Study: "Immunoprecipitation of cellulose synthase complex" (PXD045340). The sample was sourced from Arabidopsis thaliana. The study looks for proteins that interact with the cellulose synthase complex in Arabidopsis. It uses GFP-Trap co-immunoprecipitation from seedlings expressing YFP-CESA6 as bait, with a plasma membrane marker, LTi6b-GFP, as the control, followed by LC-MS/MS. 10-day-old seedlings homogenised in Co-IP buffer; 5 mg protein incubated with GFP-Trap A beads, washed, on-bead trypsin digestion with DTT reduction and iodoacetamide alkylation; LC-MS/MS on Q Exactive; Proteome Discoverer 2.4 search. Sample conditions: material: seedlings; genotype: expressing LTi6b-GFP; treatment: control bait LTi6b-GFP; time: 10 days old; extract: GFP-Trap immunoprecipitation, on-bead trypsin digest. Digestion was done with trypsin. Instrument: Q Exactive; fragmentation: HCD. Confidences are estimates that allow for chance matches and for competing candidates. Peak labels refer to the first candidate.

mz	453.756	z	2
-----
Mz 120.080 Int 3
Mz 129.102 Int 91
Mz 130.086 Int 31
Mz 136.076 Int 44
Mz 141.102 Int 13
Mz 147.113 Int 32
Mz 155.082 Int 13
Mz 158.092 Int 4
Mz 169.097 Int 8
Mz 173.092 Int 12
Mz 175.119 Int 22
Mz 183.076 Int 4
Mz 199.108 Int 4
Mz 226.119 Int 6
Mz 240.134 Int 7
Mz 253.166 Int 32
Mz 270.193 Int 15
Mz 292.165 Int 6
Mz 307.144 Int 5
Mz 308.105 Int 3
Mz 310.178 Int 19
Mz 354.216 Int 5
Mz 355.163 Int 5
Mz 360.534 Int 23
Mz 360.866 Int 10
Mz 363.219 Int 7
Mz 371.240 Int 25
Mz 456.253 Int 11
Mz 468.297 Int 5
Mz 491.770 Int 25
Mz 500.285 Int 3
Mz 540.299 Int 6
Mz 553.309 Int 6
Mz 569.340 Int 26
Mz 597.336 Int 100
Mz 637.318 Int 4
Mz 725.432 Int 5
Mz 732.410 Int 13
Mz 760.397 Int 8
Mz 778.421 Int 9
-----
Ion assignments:
| m/z | ion |
|---|---|
| 597.336 | b5 |
| 129.102 | y1-H2O |
| 136.076 | imm. Y |
| 253.166 | b2-NH3 |
| 147.113 | y1 |
| 130.086 | y1-NH3 |
| 569.340 | a5 |
| 371.240 | b3 |
| 310.178 | y2 |
| 270.193 | b2 |
| 760.397 | b6 |
| 292.165 | y2-H2O |
| 354.216 | b3-NH3 |
| 637.318 | y5 |
| 500.285 | b4 |
Peptide: RLTEPYK, fairly confident
Modifications: none
Chemical formula: C41H67N11O12
Monoisotopic mass: 905.4971 Da
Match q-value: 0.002
Neutral mass: 905.497 Da
Specificity: one end was not made by the enzyme